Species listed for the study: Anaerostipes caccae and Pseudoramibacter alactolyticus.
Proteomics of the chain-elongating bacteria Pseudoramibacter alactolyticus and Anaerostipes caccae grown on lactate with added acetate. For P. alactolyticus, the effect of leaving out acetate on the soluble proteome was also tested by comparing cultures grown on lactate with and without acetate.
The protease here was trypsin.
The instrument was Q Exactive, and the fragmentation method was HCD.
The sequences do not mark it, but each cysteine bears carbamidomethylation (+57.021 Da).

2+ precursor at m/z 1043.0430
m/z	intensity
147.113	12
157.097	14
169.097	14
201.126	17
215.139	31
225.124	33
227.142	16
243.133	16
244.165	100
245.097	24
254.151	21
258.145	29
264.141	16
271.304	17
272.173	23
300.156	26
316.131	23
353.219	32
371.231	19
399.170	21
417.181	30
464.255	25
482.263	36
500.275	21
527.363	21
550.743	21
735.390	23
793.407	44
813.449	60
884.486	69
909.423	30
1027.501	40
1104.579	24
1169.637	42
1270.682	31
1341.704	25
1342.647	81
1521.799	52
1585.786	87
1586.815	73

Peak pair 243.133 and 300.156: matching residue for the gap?
The residue mass of glycine (G) is 57.021, which matches the gap of 57.023.

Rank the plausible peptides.
ELGVTPM[+15.9949]ATWVAGALGGVDPK
P(correct): 0.99
Not ruled out: none

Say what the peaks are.
147.113 y1, 244.165 y2, 813.449 y9, 884.486 y10, 1169.637 y12, 1270.682 y13, 1341.704 y14, 1585.786 y16, 793.407 y16++, 243.133 b2, 300.156 b3, 500.275 b5, 227.142 y2-NH3, 1521.799 y16-CH4SO, 225.124 b2-H2O, 482.263 b5-H2O, 215.139 a2, 157.097 GV internal, 245.097 PM[+15.9949] internal, 258.145 GVT internal, 316.131 PM[+15.9949]A internal, 371.231 LGVT internal, 417.181 TPM[+15.9949]A internal